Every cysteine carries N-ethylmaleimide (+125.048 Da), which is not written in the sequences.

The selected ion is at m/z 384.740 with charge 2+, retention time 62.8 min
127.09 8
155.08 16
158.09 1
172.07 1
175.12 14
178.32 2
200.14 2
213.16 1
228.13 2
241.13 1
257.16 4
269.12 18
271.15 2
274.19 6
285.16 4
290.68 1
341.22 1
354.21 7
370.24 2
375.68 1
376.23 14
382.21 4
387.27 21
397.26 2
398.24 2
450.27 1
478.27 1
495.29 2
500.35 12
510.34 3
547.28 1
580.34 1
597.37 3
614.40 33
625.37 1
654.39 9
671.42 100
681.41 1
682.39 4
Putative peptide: PGNILVR - moderate, 65%; or PGNLLVR - very low, 30%
I/L variants: identical fragment masses.
Interpreted peaks (top candidate): a2 = 127.09, b2 = 155.08, y1-NH3 = 158.09, internal-GN = 172.07, y1 = 175.12, internal-NI-CO = 200.14, internal-LV = 213.16, internal-NI = 228.13, a3 = 241.13, y2-NH3 = 257.16, b3 = 269.12, y2 = 274.19, internal-GNI = 285.16, internal-NIL = 341.22, a4 = 354.21, y3-NH3 = 370.24, parent-NH3^2 = 376.23, b4 = 382.21, y3 = 387.27, internal-GNIL = 398.24, b5-NH3 = 478.27, b5 = 495.29, y4 = 500.35, y5-NH3 = 597.37, y5 = 614.40, y6-NH3 = 654.39, y6 = 671.42

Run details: Species in the dataset: Yarrowia lipolytica and Rhodotorula toruloides. Sample details: strain: IFO0880; material: cells; method: label-free data-dependent acquisition, Orbitrap Fusion Lumos. Proteins were proteolysed with trypsin. Frag. method: HCD.